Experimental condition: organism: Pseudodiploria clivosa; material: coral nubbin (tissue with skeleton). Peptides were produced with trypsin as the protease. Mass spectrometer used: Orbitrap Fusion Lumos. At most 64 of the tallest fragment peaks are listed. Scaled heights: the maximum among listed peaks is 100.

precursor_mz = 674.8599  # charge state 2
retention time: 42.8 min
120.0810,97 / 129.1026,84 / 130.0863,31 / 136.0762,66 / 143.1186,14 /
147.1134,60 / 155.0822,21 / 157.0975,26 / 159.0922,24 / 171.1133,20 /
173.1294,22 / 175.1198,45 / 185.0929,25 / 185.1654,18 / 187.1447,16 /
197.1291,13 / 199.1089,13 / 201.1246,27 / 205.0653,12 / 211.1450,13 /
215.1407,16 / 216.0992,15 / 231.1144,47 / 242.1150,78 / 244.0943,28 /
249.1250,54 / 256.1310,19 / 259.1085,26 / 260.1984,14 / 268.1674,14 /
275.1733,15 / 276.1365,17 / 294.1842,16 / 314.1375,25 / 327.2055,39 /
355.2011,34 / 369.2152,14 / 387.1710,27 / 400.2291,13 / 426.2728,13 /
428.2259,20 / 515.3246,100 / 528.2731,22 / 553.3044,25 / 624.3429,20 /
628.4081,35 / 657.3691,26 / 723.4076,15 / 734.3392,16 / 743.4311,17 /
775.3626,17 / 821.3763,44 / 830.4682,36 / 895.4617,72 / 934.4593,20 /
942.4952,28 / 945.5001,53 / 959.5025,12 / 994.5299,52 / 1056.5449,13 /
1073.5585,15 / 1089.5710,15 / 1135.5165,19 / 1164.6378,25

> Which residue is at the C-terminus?
K = lysine.

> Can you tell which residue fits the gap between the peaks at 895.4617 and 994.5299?
Gap: 99.0682 | Match: valine (V) | Residue mass: 99.0684

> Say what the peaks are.
y1 = 147.1134, y2 = 294.1842, y5 = 553.3044, y6 = 624.3429, y7 = 723.4076, y9 = 895.4617, y10 = 994.5299, y12 = 1164.6378, b2 = 185.0929, b3 = 242.1150, b4 = 355.2011, y1-18 = 129.1026, y1-17 = 130.0863, a2 = 157.0975, a4 = 327.2055, int PGL = 268.1674, immonium F = 120.0810

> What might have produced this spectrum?
SPGLVGDVATGTFK
Confidence: 99%

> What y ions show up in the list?
y1, y2, y5, y6, y7, y9, y10 and y12.